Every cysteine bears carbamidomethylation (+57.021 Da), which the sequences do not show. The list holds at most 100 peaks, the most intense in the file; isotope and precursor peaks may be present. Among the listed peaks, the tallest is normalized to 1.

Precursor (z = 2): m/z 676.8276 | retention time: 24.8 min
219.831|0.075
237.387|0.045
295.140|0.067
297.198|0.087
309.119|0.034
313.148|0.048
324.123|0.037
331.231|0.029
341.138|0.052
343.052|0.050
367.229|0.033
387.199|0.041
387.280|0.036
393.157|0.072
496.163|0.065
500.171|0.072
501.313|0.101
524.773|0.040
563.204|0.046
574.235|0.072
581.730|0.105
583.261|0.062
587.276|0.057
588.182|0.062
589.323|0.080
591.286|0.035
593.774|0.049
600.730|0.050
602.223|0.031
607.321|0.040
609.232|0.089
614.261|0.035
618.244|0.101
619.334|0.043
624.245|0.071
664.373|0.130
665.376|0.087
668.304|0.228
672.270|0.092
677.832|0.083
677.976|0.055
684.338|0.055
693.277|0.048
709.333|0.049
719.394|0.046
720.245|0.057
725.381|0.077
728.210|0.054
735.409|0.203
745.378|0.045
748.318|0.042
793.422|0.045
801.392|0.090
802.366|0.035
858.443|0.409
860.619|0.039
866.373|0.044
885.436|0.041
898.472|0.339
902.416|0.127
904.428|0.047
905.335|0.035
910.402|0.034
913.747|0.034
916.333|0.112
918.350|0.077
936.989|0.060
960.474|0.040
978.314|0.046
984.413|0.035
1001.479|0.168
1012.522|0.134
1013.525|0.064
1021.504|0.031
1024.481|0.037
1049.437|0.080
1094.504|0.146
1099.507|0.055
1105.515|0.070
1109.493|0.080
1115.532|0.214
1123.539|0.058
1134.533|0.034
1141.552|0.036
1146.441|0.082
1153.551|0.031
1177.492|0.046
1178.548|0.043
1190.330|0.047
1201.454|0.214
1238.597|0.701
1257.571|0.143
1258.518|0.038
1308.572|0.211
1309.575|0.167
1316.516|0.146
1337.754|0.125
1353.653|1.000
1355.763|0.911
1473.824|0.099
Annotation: 313.15 is a4, 341.14 is b4, 501.31 is y4, 618.24 is b6, 664.37 is y5, 665.38 is y5 isotope, 668.30 is precursor-NH3 2+, 672.27 is b7-NH3, 735.41 is y6, 898.47 is y7, 1012.52 is y8, 1013.53 is y8 isotope, 1123.54 is y9-H2O, 1141.55 is y9, 1178.55 is b11, 1238.60 is y10
Peptide: GGPENYAYNVIR
Confidence in the match: confident
PTMs: none; Formula: C60H89N17O19; Precursor mass error: -8.4 ppm; Intensity explained: 24%; Backbone bonds with an ion: 8 of 11; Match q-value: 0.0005; Measured neutral mass: 1351.641 Da; Termini: one end was not made by the enzyme

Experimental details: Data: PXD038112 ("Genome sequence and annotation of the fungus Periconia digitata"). The sample was obtained from Periconia digitata. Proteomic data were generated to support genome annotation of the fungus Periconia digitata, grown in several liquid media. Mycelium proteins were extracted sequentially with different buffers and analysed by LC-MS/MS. Experimental condition: strain: Y3 (CNCM I-4278); material: mycelium. Cleavage enzyme: trypsin. Tandem mass spectra were obtained on timsTOF Pro.